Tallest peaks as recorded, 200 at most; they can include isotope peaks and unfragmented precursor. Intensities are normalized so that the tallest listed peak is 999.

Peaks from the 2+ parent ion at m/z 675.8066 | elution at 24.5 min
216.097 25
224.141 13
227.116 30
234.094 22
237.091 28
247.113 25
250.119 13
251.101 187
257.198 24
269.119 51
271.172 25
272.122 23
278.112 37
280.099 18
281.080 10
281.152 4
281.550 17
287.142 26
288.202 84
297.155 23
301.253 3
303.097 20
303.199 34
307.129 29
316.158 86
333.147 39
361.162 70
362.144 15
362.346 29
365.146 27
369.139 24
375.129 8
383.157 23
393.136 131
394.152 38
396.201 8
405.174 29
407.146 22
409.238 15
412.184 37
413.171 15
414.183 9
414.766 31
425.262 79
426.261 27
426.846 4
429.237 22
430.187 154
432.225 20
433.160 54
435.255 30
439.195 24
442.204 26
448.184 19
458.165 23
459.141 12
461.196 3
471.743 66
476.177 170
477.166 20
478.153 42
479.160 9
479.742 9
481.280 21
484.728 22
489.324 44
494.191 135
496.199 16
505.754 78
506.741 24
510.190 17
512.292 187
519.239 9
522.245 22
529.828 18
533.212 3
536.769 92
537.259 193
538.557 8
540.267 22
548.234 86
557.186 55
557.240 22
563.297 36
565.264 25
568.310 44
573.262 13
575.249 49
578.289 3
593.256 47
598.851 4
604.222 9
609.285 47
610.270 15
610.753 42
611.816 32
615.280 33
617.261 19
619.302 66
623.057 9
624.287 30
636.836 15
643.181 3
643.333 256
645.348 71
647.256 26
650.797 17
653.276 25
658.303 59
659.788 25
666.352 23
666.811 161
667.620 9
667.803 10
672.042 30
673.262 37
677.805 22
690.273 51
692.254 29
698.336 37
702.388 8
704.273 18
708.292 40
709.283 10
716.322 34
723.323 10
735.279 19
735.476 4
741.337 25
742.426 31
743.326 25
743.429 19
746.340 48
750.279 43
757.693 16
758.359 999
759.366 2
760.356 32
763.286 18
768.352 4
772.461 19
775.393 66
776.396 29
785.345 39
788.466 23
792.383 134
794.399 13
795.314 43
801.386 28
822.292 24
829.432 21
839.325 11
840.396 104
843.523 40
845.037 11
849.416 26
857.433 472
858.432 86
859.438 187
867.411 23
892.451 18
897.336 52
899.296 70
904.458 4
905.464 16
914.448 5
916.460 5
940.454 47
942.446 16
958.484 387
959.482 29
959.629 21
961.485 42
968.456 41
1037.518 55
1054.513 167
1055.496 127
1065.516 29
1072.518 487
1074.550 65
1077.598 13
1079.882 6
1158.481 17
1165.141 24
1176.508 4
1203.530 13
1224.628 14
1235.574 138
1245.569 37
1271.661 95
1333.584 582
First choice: DYNTVDMSHIR
ID confidence: 0.99
Lower-ranked matches: none close
Mods: none
Monoisotopic mass: 1349.6034 Da
Measured neutral mass: 1349.599 Da
Order taken from the database: none
Marked peaks: y2 at 288.202; y3 at 425.262; y4 at 512.292; y5 at 643.333; y6 at 758.359; y7 at 857.433; y8 at 958.484; y8++ at 479.742; y9 at 1072.518; y9++ at 536.769; y10 at 1235.574; b3 at 393.136; b4 at 494.191; b5 at 593.256; b6 at 708.292; b7 at 839.325; b10 at 1176.508; y2-NH3 at 271.172; y6-NH3 at 741.337; y7-NH3 at 840.396; y8-H2O at 940.454; y9-H2O at 1054.513; y9-NH3 at 1055.496; y10-H2O++ at 609.285; b3-H2O at 375.129; b4-H2O at 476.177; b4-NH3 at 477.166; b5-H2O at 575.249; b6-H2O at 690.273; b7-NH3 at 822.292; b10-H2O at 1158.481; a2 at 251.101; a3 at 365.146; a5 at 565.264; prec-H2O++ at 666.811; NT internal at 216.097; YN-CO internal at 250.119; YN internal at 278.112; y3 M+1 at 426.261; y6 M+1 at 759.366; y7 M+1 at 858.432; y8 M+1 at 959.482

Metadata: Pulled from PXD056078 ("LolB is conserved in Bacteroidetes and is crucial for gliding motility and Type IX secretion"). The sample originates from Flavobacterium johnsoniae. The peptides come from proteins digested with trypsin. These spectra were measured on timsTOF Pro.